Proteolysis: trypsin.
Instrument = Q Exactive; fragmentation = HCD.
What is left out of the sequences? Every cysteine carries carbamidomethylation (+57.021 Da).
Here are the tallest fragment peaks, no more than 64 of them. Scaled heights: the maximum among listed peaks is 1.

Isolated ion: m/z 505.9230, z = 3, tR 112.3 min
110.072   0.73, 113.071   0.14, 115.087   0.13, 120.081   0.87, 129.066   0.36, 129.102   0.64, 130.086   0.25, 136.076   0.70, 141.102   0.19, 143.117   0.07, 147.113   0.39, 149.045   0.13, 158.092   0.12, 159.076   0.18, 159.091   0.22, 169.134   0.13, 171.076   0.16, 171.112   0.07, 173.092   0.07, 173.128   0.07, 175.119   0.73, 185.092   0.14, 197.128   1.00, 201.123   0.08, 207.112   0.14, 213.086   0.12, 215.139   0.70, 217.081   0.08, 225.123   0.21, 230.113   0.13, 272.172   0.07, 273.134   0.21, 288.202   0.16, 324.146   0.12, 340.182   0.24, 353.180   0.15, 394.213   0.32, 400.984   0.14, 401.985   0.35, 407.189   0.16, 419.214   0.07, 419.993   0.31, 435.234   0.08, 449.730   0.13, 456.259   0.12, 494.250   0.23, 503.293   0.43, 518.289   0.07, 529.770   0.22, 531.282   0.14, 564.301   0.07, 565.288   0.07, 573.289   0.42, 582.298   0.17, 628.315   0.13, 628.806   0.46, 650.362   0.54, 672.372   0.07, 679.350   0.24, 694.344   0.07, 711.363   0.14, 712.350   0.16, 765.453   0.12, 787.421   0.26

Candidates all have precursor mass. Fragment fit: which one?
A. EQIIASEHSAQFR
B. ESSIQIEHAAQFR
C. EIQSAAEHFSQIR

Answer: C (EIQSAAEHFSQIR). Count the b and y ions that match: 2 for A, 2 for B and 9 for C.

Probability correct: 99%
Ion assignments:
ion	m/z
y1	175.119
y2	288.202
y4	503.293
y5	650.362
y6	787.421
y6++	394.213
y8++	494.250
y9++	529.770
y10++	573.289
y1-NH3	158.092
y7-H2O++	449.730
y11-H2O++	628.315
y11-NH3++	628.806
b2-H2O	225.123
b3-H2O	353.180
a2	215.139
SA internal	159.076
SAA internal	230.113
Imm-H	110.072
Imm-F	120.081